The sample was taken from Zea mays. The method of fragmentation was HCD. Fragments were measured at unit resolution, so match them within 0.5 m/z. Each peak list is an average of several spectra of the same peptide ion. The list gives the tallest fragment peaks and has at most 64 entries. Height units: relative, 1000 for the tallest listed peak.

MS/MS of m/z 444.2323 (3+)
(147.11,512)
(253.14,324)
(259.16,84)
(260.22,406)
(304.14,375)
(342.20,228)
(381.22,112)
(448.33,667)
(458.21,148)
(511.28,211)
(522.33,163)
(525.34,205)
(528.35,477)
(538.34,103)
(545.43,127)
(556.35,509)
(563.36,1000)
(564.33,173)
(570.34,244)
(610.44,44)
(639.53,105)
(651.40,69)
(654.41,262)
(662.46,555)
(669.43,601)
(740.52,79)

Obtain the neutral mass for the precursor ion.
The expression (m/z − 1.00728) × 3 evaluates to 1329.675 Da.

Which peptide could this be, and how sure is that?
FGHDVLVDGMLK
Certainty: 99%

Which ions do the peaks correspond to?
147.11: y1
260.22: y2
448.33: y4
563.36: y5
662.46: y6
342.20: b3
556.35: b5
669.43: b6
545.43: y5-H2O
538.34: b5-H2O
651.40: b6-H2O
740.52: a7
564.33: y5 isotope